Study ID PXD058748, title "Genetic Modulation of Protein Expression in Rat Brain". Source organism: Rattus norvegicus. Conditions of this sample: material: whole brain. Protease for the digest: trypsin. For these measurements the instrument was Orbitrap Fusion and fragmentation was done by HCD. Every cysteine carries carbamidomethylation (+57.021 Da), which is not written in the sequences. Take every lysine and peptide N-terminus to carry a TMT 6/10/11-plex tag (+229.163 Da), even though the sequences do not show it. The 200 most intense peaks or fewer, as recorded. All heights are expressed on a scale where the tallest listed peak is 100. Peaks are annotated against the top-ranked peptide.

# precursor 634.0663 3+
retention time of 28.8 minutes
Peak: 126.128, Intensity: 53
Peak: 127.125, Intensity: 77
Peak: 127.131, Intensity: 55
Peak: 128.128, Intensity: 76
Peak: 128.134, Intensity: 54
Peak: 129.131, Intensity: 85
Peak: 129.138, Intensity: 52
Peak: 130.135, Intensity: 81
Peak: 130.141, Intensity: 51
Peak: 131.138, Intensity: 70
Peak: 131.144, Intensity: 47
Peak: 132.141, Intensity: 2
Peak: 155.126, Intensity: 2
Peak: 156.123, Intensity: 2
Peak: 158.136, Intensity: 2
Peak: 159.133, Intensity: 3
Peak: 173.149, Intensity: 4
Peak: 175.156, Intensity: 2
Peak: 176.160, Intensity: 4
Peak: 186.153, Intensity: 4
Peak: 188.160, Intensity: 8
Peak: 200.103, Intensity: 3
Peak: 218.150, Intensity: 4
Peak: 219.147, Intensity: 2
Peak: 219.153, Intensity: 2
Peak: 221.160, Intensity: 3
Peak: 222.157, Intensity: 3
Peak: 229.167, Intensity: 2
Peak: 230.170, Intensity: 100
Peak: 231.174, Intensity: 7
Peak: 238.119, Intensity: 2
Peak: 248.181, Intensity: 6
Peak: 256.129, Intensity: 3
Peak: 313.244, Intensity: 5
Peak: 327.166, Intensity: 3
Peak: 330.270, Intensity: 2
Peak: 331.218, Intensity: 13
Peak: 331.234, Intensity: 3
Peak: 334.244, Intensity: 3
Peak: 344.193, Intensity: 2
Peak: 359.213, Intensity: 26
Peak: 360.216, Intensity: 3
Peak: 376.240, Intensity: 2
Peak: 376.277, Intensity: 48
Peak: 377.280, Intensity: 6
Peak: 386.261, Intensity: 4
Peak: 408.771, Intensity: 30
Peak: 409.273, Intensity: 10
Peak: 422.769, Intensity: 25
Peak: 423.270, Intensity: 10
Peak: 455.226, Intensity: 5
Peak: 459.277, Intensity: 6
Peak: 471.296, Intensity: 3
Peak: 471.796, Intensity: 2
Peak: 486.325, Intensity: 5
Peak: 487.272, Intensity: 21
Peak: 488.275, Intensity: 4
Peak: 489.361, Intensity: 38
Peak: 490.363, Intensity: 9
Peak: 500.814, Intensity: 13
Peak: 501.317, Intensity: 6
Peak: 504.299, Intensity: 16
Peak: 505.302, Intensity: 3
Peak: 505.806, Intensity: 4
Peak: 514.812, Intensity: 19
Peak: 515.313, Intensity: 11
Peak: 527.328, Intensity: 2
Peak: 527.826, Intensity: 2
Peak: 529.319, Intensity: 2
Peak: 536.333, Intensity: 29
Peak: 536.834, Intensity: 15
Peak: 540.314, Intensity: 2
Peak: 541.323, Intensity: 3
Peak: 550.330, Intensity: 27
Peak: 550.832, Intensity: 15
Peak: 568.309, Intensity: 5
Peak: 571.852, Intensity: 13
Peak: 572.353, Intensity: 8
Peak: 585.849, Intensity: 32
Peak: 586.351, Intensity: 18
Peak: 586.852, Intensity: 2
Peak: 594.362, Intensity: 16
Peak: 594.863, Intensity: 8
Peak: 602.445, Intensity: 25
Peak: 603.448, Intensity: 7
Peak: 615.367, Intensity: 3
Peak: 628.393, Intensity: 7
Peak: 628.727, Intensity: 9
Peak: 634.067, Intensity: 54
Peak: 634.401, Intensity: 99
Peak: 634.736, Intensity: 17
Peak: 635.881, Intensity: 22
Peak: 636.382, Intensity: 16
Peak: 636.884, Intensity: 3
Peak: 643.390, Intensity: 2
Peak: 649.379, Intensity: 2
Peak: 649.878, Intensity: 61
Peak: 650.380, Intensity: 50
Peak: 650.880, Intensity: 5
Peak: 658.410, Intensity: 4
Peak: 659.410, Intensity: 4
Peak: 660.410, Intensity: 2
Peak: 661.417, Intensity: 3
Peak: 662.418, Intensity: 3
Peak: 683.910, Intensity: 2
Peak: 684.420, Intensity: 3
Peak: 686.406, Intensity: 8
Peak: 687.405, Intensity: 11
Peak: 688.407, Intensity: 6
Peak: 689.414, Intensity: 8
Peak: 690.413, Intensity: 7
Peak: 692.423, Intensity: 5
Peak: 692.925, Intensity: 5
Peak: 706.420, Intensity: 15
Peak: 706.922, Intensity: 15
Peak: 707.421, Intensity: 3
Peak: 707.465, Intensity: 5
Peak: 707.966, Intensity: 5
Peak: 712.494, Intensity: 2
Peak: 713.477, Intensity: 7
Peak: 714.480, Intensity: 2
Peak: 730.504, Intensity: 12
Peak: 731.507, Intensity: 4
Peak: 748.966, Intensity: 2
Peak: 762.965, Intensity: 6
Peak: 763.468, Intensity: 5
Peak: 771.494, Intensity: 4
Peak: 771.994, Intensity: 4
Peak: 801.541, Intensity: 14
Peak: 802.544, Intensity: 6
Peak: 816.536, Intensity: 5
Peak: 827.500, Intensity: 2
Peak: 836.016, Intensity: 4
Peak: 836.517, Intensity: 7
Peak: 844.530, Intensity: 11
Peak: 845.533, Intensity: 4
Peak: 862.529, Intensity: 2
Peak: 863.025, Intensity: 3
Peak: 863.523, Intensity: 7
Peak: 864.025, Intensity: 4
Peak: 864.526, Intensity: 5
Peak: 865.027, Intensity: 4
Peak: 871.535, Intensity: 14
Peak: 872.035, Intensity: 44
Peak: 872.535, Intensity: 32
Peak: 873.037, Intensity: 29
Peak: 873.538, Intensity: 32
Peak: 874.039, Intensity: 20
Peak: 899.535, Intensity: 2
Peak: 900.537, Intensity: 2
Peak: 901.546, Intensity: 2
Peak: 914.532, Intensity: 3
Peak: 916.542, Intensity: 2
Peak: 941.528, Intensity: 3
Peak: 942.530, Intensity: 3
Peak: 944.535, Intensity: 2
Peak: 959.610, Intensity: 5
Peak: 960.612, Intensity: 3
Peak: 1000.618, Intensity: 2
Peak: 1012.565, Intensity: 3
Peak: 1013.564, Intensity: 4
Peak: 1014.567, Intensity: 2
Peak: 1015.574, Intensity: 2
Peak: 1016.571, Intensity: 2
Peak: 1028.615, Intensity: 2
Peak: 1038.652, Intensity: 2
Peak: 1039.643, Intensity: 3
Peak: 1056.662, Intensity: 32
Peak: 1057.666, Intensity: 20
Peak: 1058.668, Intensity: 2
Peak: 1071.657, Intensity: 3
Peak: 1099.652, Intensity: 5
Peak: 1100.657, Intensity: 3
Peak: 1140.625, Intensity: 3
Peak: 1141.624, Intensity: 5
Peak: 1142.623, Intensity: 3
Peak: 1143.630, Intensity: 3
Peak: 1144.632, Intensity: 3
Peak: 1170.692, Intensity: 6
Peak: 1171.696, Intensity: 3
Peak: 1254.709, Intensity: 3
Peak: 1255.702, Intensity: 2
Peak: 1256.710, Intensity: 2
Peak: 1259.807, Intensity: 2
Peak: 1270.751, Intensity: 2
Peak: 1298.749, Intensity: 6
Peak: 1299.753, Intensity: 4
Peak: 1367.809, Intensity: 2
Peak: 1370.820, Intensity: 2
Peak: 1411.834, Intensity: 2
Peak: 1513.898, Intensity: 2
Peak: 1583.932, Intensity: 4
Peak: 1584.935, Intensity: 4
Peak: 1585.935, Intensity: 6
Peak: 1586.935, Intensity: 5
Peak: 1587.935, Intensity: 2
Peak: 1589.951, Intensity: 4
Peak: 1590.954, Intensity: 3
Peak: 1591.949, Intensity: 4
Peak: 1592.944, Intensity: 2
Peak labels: 230.170 [whole tag], 634.401 [precursor^3+ M+1], 129.131 [tag reporter], 130.135 [tag reporter], 127.125 [tag reporter], 128.128 [tag reporter], 131.138 [tag reporter], 649.878 [b8^2+], 127.131 [tag reporter], 634.067 [precursor^3+], 128.134 [tag reporter], 126.128 [tag reporter], 129.138 [tag reporter], 130.141 [tag reporter], 650.380 [b8^2+ M+1], 376.277 [y1], 131.144 [tag reporter], 489.361 [y2], 585.849 [b7^2+], 1056.662 [y8], 550.330 [b6^2+], 359.213 [b1], 602.445 [y3], 422.769 [b3^2+], 487.272 [b2], 1057.666 [y8 M+1], 514.812 [b5^2+], 586.351 [b7^2+ M+1], 634.736 [precursor^3+ M+2], 706.420 [b9^2+], 706.922 [b9^2+ M+1], 550.832 [b6^2+ M+1], 801.541 [y5], 331.218 [a1], 730.504 [y4], 515.313 [b5^2+ M+1], 844.530 [b3], 423.270 [b3^2+ M+1], 490.363 [y2 M+1], 628.727 [precursor-NH3^3+ M+1], 603.448 [y3 M+1], 628.393 [precursor-NH3^3+], 713.477 [y4-NH3], 231.174 [whole tag M+1], 762.965 [b10^2+], 802.544 [y5 M+1], 459.277 [a2], 377.280 [y1 M+1], 1170.692 [b7], 1298.749 [b8], 959.610 [y7], 568.309 [int PSAAQL], 707.966 [y9^2+ M+1], 1099.652 [b6], 816.536 [a3], 650.880 [b8^2+ M+2], 707.465 [y9^2+], 763.468 [b10^2+ M+1], 486.325 [int QK], 455.226 [int PSAAQ], 771.994 [y10^2+ M+1], 1299.753 [b8 M+1], 771.494 [y10^2+], 731.507 [y4 M+1], 845.533 [b3 M+1], 488.275 [b2 M+1], 505.806 [b5-H2O^2+], 327.166 [int PSAA], 1171.696 [b7 M+1], 256.129 [int PSA], 1100.657 [b6 M+1], 1071.657 [a6], 707.421 [b9^2+ M+2], 200.103 [int AQ], 471.296 [b4^2+], 541.323 [b6-H2O^2+], 960.612 [y7 M+1], 360.216 [b1 M+1], 1039.643 [y8-NH3], 1058.668 [y8 M+2], 712.494 [y4-H2O], 1028.615 [b5], 1038.652 [y8-H2O], 238.119 [int PSA-H2O], 586.852 [b7^2+ M+2], 1411.834 [b9], 132.141 [tag reporter M+1], 471.796 [b4^2+ M+1], 1270.751 [a8], 1000.618 [a5], 827.500 [b3-NH3], 714.480 [y4-NH3 M+1]
Possible sequences:
1) EQKPSAAQLLK (prob. 0.99)
PTMs: only the fixed ones | Elemental formula: C77[13C]12H153N18[15N]3O23 | Monoisotopic mass: 1899.1762 Da | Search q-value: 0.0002